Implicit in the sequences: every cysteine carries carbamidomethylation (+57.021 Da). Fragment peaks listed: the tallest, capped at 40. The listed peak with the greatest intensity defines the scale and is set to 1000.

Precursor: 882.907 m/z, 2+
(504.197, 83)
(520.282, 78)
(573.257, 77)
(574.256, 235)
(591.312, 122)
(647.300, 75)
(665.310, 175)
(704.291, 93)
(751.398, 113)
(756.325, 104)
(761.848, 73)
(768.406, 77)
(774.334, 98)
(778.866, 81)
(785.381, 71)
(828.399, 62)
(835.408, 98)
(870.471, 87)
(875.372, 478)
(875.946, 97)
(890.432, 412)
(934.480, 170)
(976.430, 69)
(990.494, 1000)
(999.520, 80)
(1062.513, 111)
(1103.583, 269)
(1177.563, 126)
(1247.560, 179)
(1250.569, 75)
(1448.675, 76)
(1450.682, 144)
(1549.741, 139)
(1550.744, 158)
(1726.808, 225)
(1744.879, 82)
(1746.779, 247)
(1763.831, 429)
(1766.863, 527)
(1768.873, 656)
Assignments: 890.432: y7 | 1062.513: y9 +AT | 574.256: b5 | 774.334: b7 +EA | 875.372: b8 +T | 756.325: b7-H2O
Possible identities:
1. AELMEEATPIDNEFR, 90%
Elemental formula: C75H117N19O28S
Share of listed intensity explained: 19%
Backbone bonds with an ion: 4 of 14
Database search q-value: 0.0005
Protein: Uncharacterized protein (PDIGIT_LOCUS5240, A0A9W4UA75)
Stretches of unproven order: A1-E5, P9-R15

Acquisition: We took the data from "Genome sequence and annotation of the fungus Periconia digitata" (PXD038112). The sample derives from Periconia digitata. Experimental condition: strain: Y3 (CNCM I-4278); material: mycelium. Protein cleavage by trypsin. Spectra were acquired on timsTOF Pro.